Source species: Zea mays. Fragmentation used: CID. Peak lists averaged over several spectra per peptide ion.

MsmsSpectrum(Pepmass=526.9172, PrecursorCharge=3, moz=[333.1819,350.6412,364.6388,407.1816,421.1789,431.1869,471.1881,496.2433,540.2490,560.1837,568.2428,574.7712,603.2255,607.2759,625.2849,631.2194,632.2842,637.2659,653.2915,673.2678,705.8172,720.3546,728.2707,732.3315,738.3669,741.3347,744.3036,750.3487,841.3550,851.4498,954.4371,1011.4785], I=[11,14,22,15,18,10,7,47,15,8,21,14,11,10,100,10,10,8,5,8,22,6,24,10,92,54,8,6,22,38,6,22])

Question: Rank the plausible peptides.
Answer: PAFDHC(cam)LLEYTGR
Probability correct: 0.99
Other candidates: none

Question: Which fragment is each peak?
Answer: 333.1819 y3; 364.6388 b6++; 421.1789 b7++; 431.1869 b4; 471.1881 internal-AFDH; 496.2433 y4; 540.2490 a5; 560.1837 internal-FDHC(cam); 568.2428 b5; 574.7712 y9++; 607.2759 y5-H2O; 625.2849 y5; 632.2842 y10++; 705.8172 y11++; 720.3546 y6-H2O; 728.2707 b6; 732.3315 y12-H2O++; 738.3669 y6; 741.3347 y12++; 841.3550 b7; 851.4498 y7; 954.4371 b8; 1011.4785 y8

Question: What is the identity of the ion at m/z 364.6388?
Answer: The ion b6++ accounts for m/z 364.6388: the first 6 residues (PAFDHC), charge 2+.

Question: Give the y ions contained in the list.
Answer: y3, y4, y5, y6, y7, y8, y9, y10, y11 and y12.

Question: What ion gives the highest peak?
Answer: The ion observed at m/z 625.2849 is y5. It represents the last 5 residues (EYTGR), charge 1+.

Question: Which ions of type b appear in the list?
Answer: b4, b5, b6, b7 and b8.